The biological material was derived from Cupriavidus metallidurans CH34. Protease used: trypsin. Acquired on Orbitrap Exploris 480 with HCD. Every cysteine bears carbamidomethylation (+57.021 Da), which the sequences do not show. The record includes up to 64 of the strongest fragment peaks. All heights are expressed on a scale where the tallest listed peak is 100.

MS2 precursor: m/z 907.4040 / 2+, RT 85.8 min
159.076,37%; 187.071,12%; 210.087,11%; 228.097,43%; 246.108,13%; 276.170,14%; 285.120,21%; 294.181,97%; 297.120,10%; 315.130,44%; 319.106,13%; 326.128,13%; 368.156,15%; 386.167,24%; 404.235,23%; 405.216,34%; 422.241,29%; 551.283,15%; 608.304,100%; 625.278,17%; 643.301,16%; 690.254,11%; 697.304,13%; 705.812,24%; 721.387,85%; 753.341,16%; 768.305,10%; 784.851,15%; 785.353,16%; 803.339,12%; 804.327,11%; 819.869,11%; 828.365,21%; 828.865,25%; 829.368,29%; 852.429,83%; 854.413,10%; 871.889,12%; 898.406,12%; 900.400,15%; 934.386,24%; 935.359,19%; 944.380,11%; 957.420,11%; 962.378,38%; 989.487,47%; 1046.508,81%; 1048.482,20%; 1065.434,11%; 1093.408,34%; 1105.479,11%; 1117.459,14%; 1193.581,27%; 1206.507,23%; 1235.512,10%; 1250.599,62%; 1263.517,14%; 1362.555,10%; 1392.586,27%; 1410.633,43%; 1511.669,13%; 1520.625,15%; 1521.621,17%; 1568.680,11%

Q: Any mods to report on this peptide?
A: No, nothing to report.

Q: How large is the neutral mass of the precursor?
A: (m/z − 1.00728) × 2 = 1812.793 Da.

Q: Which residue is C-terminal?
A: Lysine (K).

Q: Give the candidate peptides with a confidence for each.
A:
1. ASSGTCGFGHMLGEQFK, near certain

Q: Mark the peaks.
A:
- y5, 608.304
- y2, 294.181
- y6, 721.387
- y7, 852.429
- y9, 1046.508
- y11, 1250.599
- y8, 989.487
- int(GEQ), 315.130
- y12, 1410.633
- b3-H2O, 228.097
- b10, 962.378
- b2, 159.076
- y3-NH3, 405.216
- b11, 1093.408
- y3, 422.241
- y15 2+ 2nd isotope, 829.368
- b14, 1392.586
- y10, 1193.581
- y15 2+ isotope, 828.865
- b5-H2O, 386.167
- a10, 934.386
- y12 2+, 705.812
- b12, 1206.507
- y15 2+, 828.365
- b4-H2O, 285.120
- b15 isotope, 1521.621
- y14 2+ isotope, 785.353
- y4, 551.283
- y14 2+, 784.851
- b15, 1520.625
- b13, 1263.517
- y2-H2O, 276.170
- int(GHM), 326.128
- b3, 246.108
- y13, 1511.669
- int(GTC), 319.106
- y12-NH3 2+, 697.304
- int(GE), 187.071
- precursor-H2O 2+, 898.406
- y16 2+, 871.889
- y14, 1568.680
- b10-H2O, 944.380
- int(GEQ-H2O), 297.120
- b8, 768.305

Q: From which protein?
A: Extra-cytoplasmic Solute Receptor protein (bug, Q1LR19), residues 158 to 174.

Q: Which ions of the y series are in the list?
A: y2, y3, y4, y5, y6, y7, y8, y9, y10, y11, y12, y13, y14, y15 and y16.